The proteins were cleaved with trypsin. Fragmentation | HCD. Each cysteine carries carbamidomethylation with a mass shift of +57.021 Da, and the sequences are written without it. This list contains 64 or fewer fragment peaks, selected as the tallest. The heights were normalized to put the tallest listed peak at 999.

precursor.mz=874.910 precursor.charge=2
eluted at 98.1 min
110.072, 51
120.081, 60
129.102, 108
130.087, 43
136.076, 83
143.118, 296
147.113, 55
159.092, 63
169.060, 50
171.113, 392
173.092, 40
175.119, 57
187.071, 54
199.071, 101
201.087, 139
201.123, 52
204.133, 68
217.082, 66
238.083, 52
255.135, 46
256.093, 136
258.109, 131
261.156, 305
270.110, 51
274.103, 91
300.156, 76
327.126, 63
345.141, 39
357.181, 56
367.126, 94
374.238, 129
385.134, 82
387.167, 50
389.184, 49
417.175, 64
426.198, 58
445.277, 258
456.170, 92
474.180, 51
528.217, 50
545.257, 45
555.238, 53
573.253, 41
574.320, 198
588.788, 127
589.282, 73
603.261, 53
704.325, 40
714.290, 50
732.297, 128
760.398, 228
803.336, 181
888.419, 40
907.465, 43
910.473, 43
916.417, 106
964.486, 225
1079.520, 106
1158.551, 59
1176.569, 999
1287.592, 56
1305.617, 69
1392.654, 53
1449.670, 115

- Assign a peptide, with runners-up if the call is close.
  {"VAEGSEPDGFWEALGGK": "99%"}

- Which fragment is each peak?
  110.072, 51 unknown
120.081, 60 immonium F
129.102, 108 y1-H2O
130.087, 43 y1-NH3
136.076, 83 unknown
143.118, 296 a2
147.113, 55 y1
159.092, 63 immonium W
169.060, 50 internal EG-H2O
171.113, 392 b2
173.092, 40 internal AE-CO
175.119, 57 unknown
187.071, 54 internal EG
199.071, 101 internal SE-H2O
201.087, 139 internal AE
201.123, 52 unknown
204.133, 68 y2
217.082, 66 internal SE
238.083, 52 unknown
255.135, 46 unknown
256.093, 136 internal EGS-H2O
258.109, 131 internal AEG
261.156, 305 y3
270.110, 51 internal PDG
274.103, 91 internal EGS
300.156, 76 b3
327.126, 63 unknown
345.141, 39 internal AEGS
357.181, 56 b4
367.126, 94 unknown
374.238, 129 y4
385.134, 82 unknown
387.167, 50 internal WEA
389.184, 49 unknown
417.175, 64 internal PDGF
426.198, 58 b5-H2O
445.277, 258 y5
456.170, 92 unknown
474.180, 51 unknown
528.217, 50 unknown
545.257, 45 a6
555.238, 53 b6-H2O
573.253, 41 b6
574.320, 198 y6
588.788, 127 y11++
589.282, 73 unknown
603.261, 53 internal PDGFW
704.325, 40 unknown
714.290, 50 unknown
732.297, 128 internal PDGFWE
760.398, 228 y7
803.336, 181 unknown
888.419, 40 unknown
907.465, 43 y8
910.473, 43 unknown
916.417, 106 unknown
964.486, 225 y9
1079.520, 106 y10
1158.551, 59 y11-H2O
1176.569, 999 y11
1287.592, 56 y12-H2O
1305.617, 69 y12
1392.654, 53 y13
1449.670, 115 y14

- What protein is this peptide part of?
  Gelsolin (GSN, P06396), residues 632 to 648.

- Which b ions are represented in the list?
  b2, b3, b4 and b6.

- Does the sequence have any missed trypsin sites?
  None present.